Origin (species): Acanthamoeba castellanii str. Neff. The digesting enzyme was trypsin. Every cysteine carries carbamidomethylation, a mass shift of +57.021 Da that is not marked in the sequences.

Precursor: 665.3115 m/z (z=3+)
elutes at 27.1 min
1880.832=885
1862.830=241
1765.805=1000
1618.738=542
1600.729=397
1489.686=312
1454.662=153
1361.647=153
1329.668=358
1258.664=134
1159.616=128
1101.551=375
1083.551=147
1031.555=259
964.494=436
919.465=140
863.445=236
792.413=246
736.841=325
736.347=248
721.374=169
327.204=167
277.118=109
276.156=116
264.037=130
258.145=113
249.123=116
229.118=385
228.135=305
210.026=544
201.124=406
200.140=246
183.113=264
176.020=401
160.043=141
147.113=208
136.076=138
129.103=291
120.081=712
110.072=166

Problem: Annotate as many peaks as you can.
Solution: y1 +K at 147.113 | y2 +E at 276.156 | y7 at 721.374 | y8 +A at 792.413 | y9 +A at 863.445 | y10 +T at 964.494 | y11 +H at 1101.551 | y13 +EM at 1361.647 | y14 +Q at 1489.686 | y15 +E at 1618.738 | y16 +F at 1765.805 | y17 +D at 1880.832 | b2 +LD at 229.118 | y1-H2O at 129.103 | y2-H2O at 258.145 | y11-H2O at 1083.551 | y14-H2O 2+ at 736.347 | y14-NH3 2+ at 736.841 | y15-H2O at 1600.729 | y17-H2O at 1862.830 | a2 at 201.124 | int(FE-CO) at 249.123 | int(FE) at 277.118 | imm. H at 110.072 | imm. F at 120.081

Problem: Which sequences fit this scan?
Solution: LDFEQEMHTAASSSALEK
ID confidence: confident